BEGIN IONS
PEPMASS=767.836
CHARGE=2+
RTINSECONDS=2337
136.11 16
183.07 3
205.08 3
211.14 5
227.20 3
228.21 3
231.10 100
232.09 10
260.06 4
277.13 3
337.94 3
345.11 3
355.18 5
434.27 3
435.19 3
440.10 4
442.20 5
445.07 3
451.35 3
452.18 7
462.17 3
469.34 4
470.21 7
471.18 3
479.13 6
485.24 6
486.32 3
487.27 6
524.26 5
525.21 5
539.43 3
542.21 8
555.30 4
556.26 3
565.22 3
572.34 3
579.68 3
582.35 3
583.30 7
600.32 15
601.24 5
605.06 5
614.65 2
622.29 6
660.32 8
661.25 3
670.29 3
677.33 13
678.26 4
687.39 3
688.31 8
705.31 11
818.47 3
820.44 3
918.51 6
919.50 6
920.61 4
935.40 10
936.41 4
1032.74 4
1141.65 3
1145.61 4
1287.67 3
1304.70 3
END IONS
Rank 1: DGSLNIPESGNGYPD
Confidence: almost certain
Next best: none close
PTMs: none | Formula: C64H95N17O27 | Theoretical neutral mass: 1533.6583 Da | Matched intensity: 51% | Bond coverage: 7 of 14 | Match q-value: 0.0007 | Protein: Glucanase (Ccel_0732, B8I7V4) | Protein's organism: Ruminiclostridium cellulolyticum | Order not fixed by the main ion series: D1-S3, L4-N5, P7-S9, N11-G12, P14-D15
Assignments:
136.11 immonium Y
231.10 y(2)
260.06 b(3)
345.11 a(4)
355.18 b(4)-H2O
469.34 b(5)-H2O
470.21 b(5)-NH3
471.18 b(5)-NH3 M+1
487.27 b(5)
565.22 y(5)
572.34 a(6)
582.35 b(6)-H2O
583.30 b(6)-NH3
600.32 b(6)
601.24 b(6) M+1
622.29 y(6)
935.40 y(9)
936.41 y(9) M+1
1141.65 b(12)
1304.70 b(13)

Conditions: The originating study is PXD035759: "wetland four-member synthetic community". Sample details: organism: Ruminiclostridium cellulolyticum + Desulfovibrio vulgaris + Methanospirillum hungatei + Methanosaeta concilii; strain: H10 + Hildenborough + JF-1 + GP6; material: cells (quad-culture cell pellet); medium: modified VM medium with 10 g/L cellulose. The enzyme used for digestion was trypsin. The instrument in this experiment was LTQ Orbitrap Elite; ions were fragmented by HCD. The fragment scans are low resolution (about ±0.5 m/z).